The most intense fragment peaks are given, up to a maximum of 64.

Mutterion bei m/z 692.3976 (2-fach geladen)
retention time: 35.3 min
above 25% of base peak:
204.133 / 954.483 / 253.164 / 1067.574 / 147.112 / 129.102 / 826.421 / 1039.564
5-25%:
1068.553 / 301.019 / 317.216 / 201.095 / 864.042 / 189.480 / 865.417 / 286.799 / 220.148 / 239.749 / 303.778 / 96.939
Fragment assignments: {"y1 +K": 147.112, "y2 +G": 204.133, "y3 +I": 317.216, "b9": 954.483, "b10 +L": 1067.574, "y1-H2O": 129.102, "b2-NH3": 253.164}
Candidates:
1) IRPGVTSDQLIGK [90%]
Chemical formula: C60H106N18O19; Precursor error: -5.4 ppm; Intensity explained: 55%; Bonds covered: 4 of 12; Species: Nitrospira moscoviensis; Order not shown by the fragments: I1-Q9

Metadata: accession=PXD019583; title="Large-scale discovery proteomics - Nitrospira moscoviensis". The biological material was derived from Nitrospira moscoviensis. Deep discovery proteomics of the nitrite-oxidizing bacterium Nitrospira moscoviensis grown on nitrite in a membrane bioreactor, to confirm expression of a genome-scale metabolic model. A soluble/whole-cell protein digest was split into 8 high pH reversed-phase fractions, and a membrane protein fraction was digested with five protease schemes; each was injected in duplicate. Conditions of this sample: run type: fraction series; strain: M-1; genome: NZ_CP011801.1; material: cells; medium: NOB mineral salts medium with nitrite; setting: membrane bioreactor, steady state; extract: soluble protein fraction, high pH reversed-phase fractionated; fraction: high pH fraction 5. The proteins were cleaved with trypsin. Measurements were performed with Q Exactive as the instrument.